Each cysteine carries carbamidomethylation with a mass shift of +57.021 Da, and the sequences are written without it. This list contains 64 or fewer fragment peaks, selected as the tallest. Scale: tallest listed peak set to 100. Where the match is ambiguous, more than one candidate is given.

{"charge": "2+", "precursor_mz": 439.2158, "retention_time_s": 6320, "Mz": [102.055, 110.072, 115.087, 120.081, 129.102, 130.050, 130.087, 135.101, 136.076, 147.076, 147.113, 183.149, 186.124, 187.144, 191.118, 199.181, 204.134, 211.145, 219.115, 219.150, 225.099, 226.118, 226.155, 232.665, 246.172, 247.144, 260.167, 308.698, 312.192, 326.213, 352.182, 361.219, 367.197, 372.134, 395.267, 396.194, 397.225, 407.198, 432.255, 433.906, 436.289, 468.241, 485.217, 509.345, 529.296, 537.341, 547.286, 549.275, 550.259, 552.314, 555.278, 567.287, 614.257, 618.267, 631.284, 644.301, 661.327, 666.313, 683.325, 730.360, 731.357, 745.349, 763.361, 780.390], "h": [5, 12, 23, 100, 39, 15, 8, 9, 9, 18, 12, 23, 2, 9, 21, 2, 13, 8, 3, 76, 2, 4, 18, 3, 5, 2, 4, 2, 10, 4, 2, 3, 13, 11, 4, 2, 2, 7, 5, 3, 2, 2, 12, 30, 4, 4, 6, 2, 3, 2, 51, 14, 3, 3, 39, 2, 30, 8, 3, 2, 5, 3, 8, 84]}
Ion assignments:
110.07  Imm-H
120.08  Imm-F
130.05  y1-NH3
147.08  y1
219.15  a2
247.14  b2
372.13  int SHM[+15.9949]
407.20  y3
485.22  int SHM[+15.9949]L
567.29  y5-CH4SO
614.26  y5-NH3
618.27  b5
631.28  y5
730.36  y6
731.36  b6
Ranked matches: {"FVSHM[+15.9949]LQ": "98%"}
Modified residues: oxidation on M5; Formula: C39H60N10O11S; Calculated monoisotopic mass: 876.4164 Da; Intensity explained: 38%; Bonds covered: 5 of 6; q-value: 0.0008; Observed mass: 876.417 Da

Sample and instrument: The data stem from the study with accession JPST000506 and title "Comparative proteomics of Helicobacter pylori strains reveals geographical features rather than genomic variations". Sample details: organism: Helicobacter pylori. The digest was prepared with trypsin.